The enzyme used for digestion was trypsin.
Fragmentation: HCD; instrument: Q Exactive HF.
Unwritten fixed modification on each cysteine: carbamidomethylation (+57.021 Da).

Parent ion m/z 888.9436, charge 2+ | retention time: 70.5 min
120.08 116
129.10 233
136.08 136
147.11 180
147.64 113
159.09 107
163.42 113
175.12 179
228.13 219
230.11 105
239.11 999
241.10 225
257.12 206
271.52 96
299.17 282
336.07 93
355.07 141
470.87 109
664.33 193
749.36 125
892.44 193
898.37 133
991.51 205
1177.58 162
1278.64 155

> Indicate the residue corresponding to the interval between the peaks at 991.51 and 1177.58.
Delta = 186.07; match: tryptophan (W) (residue mass 186.08).

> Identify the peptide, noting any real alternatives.
LNAAETWVDISSNTAGK (high, 99%)

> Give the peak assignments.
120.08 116 none
129.10 233 y1-H2O
136.08 136 none
147.11 180 y1
147.64 113 none
159.09 107 W immonium
163.42 113 none
175.12 179 none
228.13 219 b2
230.11 105 internal TAG
239.11 999 none
241.10 225 none
257.12 206 internal NAA
271.52 96 none
299.17 282 b3
336.07 93 none
355.07 141 none
470.87 109 none
664.33 193 y7
749.36 125 none
892.44 193 y9
898.37 133 none
991.51 205 y10
1177.58 162 y11
1278.64 155 y12

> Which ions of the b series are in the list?
b2 and b3.

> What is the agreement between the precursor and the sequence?
Error +2.1 ppm vs. calculated m/z 888.9418.